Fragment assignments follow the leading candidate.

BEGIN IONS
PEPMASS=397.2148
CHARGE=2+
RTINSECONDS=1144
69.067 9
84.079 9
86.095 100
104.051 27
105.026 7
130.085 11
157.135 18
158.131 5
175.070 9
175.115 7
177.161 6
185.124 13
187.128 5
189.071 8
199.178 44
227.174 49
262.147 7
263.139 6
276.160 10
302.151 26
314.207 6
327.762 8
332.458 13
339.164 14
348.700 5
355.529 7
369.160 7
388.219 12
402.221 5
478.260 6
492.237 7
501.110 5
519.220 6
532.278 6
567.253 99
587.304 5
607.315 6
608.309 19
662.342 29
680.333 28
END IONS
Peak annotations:
86.095 imm L/I
104.051 imm M
175.070 internal SS
175.115 y1
199.178 a2
227.174 b2
262.147 y2
314.207 b3
532.278 b5
567.253 y5
680.333 y6
Rank 1: ILSSMSR
Confidence in the match: 0.85
Modified residues: none | Intensity explained: 57% | Bonds covered: 5 of 6 | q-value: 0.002 | Measured neutral mass: 792.415 Da

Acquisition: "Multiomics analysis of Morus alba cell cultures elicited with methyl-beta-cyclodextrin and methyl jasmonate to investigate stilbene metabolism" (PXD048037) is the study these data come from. The sample derives from Morus alba. Sample details: material: suspension culture cells; extract: total protein, phenol extraction, tryptic digest. enzyme=trypsin. Recorded with CID fragmentation (instrument: 6550 iFunnel Q-TOF LC/MS).